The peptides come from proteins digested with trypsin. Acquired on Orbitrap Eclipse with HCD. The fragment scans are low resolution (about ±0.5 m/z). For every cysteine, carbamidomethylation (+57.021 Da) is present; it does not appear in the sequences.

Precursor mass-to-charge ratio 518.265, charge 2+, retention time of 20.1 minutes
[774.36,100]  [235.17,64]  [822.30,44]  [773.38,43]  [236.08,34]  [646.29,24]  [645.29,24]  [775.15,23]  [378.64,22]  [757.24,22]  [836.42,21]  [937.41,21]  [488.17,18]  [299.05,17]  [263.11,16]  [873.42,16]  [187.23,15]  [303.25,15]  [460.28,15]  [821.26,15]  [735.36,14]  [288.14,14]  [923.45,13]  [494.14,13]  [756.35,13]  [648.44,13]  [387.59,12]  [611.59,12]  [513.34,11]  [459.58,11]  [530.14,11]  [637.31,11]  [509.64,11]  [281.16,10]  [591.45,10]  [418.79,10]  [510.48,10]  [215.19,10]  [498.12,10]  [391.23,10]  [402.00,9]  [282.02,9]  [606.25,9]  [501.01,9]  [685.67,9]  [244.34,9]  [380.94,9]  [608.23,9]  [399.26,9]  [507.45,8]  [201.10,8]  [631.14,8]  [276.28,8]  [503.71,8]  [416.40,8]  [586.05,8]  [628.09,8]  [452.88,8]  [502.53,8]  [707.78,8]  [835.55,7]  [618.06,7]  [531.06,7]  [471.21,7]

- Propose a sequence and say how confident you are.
  YVQDNLQR - confident, 98%

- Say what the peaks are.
  a2 (235.17); y6 (773.38); y5 (645.29); b4-H2O (488.17); b2 (263.11); y2 (303.25); y6-NH3 (756.35); y4 (530.14); b3 (391.23); y3-NH3 (399.26); y3 (416.40)

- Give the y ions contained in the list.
  y2, y3, y4, y5 and y6.

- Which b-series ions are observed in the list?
  b2 and b3.